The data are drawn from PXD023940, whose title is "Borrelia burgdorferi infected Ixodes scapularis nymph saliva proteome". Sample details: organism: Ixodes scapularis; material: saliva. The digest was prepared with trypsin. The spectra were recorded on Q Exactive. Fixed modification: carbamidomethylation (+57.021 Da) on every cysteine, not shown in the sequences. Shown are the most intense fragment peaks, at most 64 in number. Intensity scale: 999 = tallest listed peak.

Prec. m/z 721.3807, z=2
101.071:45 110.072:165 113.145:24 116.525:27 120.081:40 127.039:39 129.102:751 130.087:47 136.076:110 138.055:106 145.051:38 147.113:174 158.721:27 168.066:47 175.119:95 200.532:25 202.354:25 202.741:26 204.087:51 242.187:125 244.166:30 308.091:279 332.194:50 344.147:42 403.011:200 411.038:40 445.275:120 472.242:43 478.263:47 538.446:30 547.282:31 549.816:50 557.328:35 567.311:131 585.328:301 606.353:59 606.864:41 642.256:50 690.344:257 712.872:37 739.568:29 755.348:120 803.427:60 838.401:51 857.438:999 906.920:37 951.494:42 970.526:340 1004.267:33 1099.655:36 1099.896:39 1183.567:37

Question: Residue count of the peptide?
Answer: 13 residues in total.

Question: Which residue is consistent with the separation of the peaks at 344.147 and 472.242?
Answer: A residue mass of 128.095, that of lysine (K), matches the observed gap of 128.095.

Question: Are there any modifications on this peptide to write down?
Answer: No, none.

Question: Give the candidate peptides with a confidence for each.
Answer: {"DDLKLPEGELGQK": "secure, 99%"}

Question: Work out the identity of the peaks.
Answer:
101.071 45 immonium Q
110.072 165 unassigned
113.145 24 unassigned
116.525 27 unassigned
120.081 40 unassigned
127.039 39 unassigned
129.102 751 y(1)-H2O
130.087 47 y(1)-NH3
136.076 110 unassigned
138.055 106 unassigned
145.051 38 unassigned
147.113 174 y(1)
158.721 27 unassigned
168.066 47 unassigned
175.119 95 unassigned
200.532 25 unassigned
202.354 25 unassigned
202.741 26 unassigned
204.087 51 unassigned
242.187 125 LK internal
244.166 30 unassigned
308.091 279 unassigned
332.194 50 y(3)
344.147 42 b(3)
403.011 200 unassigned
411.038 40 unassigned
445.275 120 y(4)
472.242 43 b(4)
478.263 47 unassigned
538.446 30 unassigned
547.282 31 b(10)-NH3^2
549.816 50 y(10)^2
557.328 35 a(5)
567.311 131 b(5)-H2O
585.328 301 b(5)
606.353 59 y(11)^2
606.864 41 unassigned
642.256 50 unassigned
690.344 257 unassigned
712.872 37 p-NH3^2
739.568 29 unassigned
755.348 120 unassigned
803.427 60 unassigned
838.401 51 unassigned
857.438 999 y(8)
906.920 37 unassigned
951.494 42 unassigned
970.526 340 y(9)
1004.267 33 unassigned
1099.655 36 unassigned
1099.896 39 unassigned
1183.567 37 unassigned

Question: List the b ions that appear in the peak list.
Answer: b3, b4 and b5.

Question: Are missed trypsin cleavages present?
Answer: Yes, 1: after K4.

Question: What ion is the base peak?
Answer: That's y(8) at m/z 857.438, in other words the last 8 residues (PEGELGQK), charge 1+.

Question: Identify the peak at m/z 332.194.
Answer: The peak at m/z 332.194 is y(3): the last 3 residues (GQK), charge 1+.